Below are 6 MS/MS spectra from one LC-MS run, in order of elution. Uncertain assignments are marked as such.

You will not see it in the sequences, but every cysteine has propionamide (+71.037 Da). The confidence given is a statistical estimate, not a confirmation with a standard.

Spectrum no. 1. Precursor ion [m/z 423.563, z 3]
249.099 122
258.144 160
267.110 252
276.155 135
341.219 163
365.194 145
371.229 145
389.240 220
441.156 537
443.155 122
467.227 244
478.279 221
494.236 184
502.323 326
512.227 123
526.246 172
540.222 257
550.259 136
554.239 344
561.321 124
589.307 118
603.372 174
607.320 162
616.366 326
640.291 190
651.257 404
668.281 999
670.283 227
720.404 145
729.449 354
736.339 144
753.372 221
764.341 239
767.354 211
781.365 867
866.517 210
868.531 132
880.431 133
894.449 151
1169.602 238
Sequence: VCEHLNLLEK (0.99)
Formula: C55H93N15O17S
Interpreted peaks:
249.099 122 unassigned
258.144 160 y2-H2O
267.110 252 unassigned
276.155 135 y2
341.219 163 int(LNL)
365.194 145 int(HLN)
371.229 145 y3-H2O
389.240 220 y3
441.156 537 int(CEH)
443.155 122 unassigned
467.227 244 unassigned
478.279 221 int(HLNL)
494.236 184 int(EHLN)
502.323 326 y4
512.227 123 a4
526.246 172 unassigned
540.222 257 b4
550.259 136 unassigned
554.239 344 int(CEHL)
561.321 124 unassigned
589.307 118 unassigned
603.372 174 unassigned
607.320 162 unassigned
616.366 326 y5
640.291 190 unassigned
651.257 404 unassigned
668.281 999 unassigned
670.283 227 unassigned
720.404 145 unassigned
729.449 354 y6
736.339 144 unassigned
753.372 221 unassigned
764.341 239 unassigned
767.354 211 b6
781.365 867 unassigned
866.517 210 y7
868.531 132 unassigned
880.431 133 b7
894.449 151 unassigned
1169.602 238 y9

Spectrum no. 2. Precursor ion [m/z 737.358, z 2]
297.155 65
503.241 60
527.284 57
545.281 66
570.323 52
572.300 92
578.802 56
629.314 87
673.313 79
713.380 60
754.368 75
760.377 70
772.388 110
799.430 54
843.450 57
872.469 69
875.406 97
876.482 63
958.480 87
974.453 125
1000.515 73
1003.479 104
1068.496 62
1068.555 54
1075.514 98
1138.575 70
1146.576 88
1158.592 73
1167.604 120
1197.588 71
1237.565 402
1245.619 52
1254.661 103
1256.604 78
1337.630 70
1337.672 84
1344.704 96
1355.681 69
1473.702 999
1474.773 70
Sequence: HVSFQDEDEIVR (0.90)
Formula: C63H96N18O23 | From protein: Sprouty-related, EVH1 domain-containing protein 1 (SPRED1, Q7Z699)
Interpreted peaks:
297.155 65 unassigned
503.241 60 unassigned
527.284 57 unassigned
545.281 66 unassigned
570.323 52 unassigned
572.300 92 unassigned
578.802 56 unassigned
629.314 87 unassigned
673.313 79 unassigned
713.380 60 unassigned
754.368 75 unassigned
760.377 70 y6
772.388 110 unassigned
799.430 54 unassigned
843.450 57 unassigned
872.469 69 unassigned
875.406 97 y7
876.482 63 unassigned
958.480 87 unassigned
974.453 125 unassigned
1000.515 73 unassigned
1003.479 104 y8
1068.496 62 unassigned
1068.555 54 unassigned
1075.514 98 unassigned
1138.575 70 unassigned
1146.576 88 unassigned
1158.592 73 unassigned
1167.604 120 unassigned
1197.588 71 unassigned
1237.565 402 y10
1245.619 52 unassigned
1254.661 103 unassigned
1256.604 78 unassigned
1337.630 70 unassigned
1337.672 84 unassigned
1344.704 96 unassigned
1355.681 69 unassigned
1473.702 999 precursor
1474.773 70 unassigned

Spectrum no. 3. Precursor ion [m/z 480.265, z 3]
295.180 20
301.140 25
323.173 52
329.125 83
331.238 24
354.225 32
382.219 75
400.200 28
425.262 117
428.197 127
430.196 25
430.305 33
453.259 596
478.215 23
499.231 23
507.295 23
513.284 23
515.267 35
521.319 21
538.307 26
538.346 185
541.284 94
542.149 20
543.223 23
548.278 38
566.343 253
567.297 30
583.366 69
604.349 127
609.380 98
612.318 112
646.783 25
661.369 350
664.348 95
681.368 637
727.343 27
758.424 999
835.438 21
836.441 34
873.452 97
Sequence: RPGAALDPGCVLAK (0.99)
Formula: C62H107N19O18S | From protein: Acetyl-CoA carboxylase 1 (ACACA, Q13085)
Interpreted peaks:
295.180 20 unassigned
301.140 25 unassigned
323.173 52 unassigned
329.125 83 unassigned
331.238 24 y3
354.225 32 a4
382.219 75 b4
400.200 28 unassigned
425.262 117 a5
428.197 127 int(PGCV)
430.196 25 unassigned
430.305 33 y4
453.259 596 b5
478.215 23 unassigned
499.231 23 unassigned
507.295 23 unassigned
513.284 23 unassigned
515.267 35 unassigned
521.319 21 unassigned
538.307 26 unassigned
538.346 185 a6
541.284 94 int(PGCVL)
542.149 20 unassigned
543.223 23 unassigned
548.278 38 unassigned
566.343 253 b6
567.297 30 unassigned
583.366 69 unassigned
604.349 127 y5
609.380 98 unassigned
612.318 112 int(PGCVLA)
646.783 25 unassigned
661.369 350 y6
664.348 95 b7-NH3
681.368 637 b7
727.343 27 unassigned
758.424 999 y7
835.438 21 b9
836.441 34 unassigned
873.452 97 y8

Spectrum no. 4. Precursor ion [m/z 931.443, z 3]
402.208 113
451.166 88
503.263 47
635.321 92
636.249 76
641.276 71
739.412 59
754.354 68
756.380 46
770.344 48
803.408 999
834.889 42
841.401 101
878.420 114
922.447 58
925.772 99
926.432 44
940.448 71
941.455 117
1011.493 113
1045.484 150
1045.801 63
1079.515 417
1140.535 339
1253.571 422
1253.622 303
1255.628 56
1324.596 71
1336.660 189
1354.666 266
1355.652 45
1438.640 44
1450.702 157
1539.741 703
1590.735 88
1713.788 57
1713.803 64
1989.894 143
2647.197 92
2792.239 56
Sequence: FINDLM[Oxidation]QVLYTNEYM[Oxidation]ATHSLTGAK (0.60) / none of these (0.40)
Interpreted peaks:
402.208 113 unassigned
451.166 88 unassigned
503.263 47 unassigned
635.321 92 unassigned
636.249 76 unassigned
641.276 71 unassigned
739.412 59 unassigned
754.354 68 unassigned
756.380 46 unassigned
770.344 48 y14++
803.408 999 unassigned
834.889 42 unassigned
841.401 101 unassigned
878.420 114 b7
922.447 58 unassigned
925.772 99 precursor-NH3+++
926.432 44 unassigned
940.448 71 unassigned
941.455 117 unassigned
1011.493 113 unassigned
1045.484 150 unassigned
1045.801 63 unassigned
1079.515 417 unassigned
1140.535 339 unassigned
1253.571 422 unassigned
1253.622 303 b10
1255.628 56 unassigned
1324.596 71 y12
1336.660 189 b11-H2O
1354.666 266 b11
1355.652 45 unassigned
1438.640 44 y13
1450.702 157 b12-H2O
1539.741 703 y14
1590.735 88 unassigned
1713.788 57 unassigned
1713.803 64 unassigned
1989.894 143 unassigned
2647.197 92 unassigned
2792.239 56 unassigned

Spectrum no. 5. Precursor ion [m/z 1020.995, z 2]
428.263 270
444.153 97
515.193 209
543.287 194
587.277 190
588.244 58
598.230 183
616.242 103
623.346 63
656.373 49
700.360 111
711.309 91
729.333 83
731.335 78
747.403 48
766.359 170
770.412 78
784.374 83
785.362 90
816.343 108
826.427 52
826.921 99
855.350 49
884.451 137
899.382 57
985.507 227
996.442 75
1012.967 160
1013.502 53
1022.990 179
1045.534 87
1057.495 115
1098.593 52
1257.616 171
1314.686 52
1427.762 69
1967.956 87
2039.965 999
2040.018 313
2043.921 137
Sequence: ASCGPPSLPDPTFLPDAER (0.90)
Formula: C89H137N23O30S | From protein: Centrosomal protein of 170 kDa protein B (CEP170B, Q9Y4F5)
Interpreted peaks:
428.263 270 unassigned
444.153 97 unassigned
515.193 209 unassigned
543.287 194 unassigned
587.277 190 y5
588.244 58 unassigned
598.230 183 unassigned
616.242 103 unassigned
623.346 63 unassigned
656.373 49 unassigned
700.360 111 y6
711.309 91 unassigned
729.333 83 unassigned
731.335 78 unassigned
747.403 48 unassigned
766.359 170 b8-H2O
770.412 78 unassigned
784.374 83 b8
785.362 90 unassigned
816.343 108 unassigned
826.427 52 y15++
826.921 99 unassigned
855.350 49 unassigned
884.451 137 unassigned
899.382 57 unassigned
985.507 227 unassigned
996.442 75 b10
1012.967 160 unassigned
1013.502 53 unassigned
1022.990 179 unassigned
1045.534 87 y9
1057.495 115 unassigned
1098.593 52 unassigned
1257.616 171 y11
1314.686 52 unassigned
1427.762 69 unassigned
1967.956 87 unassigned
2039.965 999 unassigned
2040.018 313 unassigned
2043.921 137 unassigned

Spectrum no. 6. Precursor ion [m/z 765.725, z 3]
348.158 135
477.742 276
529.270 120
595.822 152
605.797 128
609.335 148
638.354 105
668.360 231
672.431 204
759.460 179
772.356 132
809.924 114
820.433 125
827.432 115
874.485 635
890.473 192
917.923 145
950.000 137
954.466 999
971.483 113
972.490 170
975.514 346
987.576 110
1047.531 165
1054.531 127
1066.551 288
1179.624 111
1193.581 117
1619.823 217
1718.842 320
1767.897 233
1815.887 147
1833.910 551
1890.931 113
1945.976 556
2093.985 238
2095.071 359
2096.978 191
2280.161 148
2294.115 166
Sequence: EAFLNTEDKGDSLDSVEALIK with an M+1 precursor (0.90)
Formula: C99H160N24O38
Interpreted peaks:
348.158 135 b3
477.742 276 unassigned
529.270 120 unassigned
595.822 152 unassigned
605.797 128 unassigned
609.335 148 unassigned
638.354 105 unassigned
668.360 231 unassigned
672.431 204 y6
759.460 179 y7
772.356 132 unassigned
809.924 114 y15++
820.433 125 unassigned
827.432 115 unassigned
874.485 635 y8
890.473 192 unassigned
917.923 145 unassigned
950.000 137 unassigned
954.466 999 unassigned
971.483 113 unassigned
972.490 170 unassigned
975.514 346 unassigned
987.576 110 y9
1047.531 165 y19++
1054.531 127 unassigned
1066.551 288 unassigned
1179.624 111 unassigned
1193.581 117 unassigned
1619.823 217 unassigned
1718.842 320 unassigned
1767.897 233 unassigned
1815.887 147 y17-H2O
1833.910 551 y17
1890.931 113 unassigned
1945.976 556 unassigned
2093.985 238 unassigned
2095.071 359 unassigned
2096.978 191 unassigned
2280.161 148 unassigned
2294.115 166 unassigned

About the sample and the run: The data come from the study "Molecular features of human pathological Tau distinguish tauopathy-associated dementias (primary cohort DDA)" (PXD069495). The material is from Homo sapiens. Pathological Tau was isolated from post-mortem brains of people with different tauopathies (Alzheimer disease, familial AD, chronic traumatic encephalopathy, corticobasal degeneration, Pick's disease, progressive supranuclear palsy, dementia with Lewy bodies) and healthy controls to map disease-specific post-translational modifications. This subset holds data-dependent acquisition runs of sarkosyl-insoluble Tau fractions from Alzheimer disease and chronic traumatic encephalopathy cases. Cleaved with trypsin. MS/MS acquired on timsTOF Pro.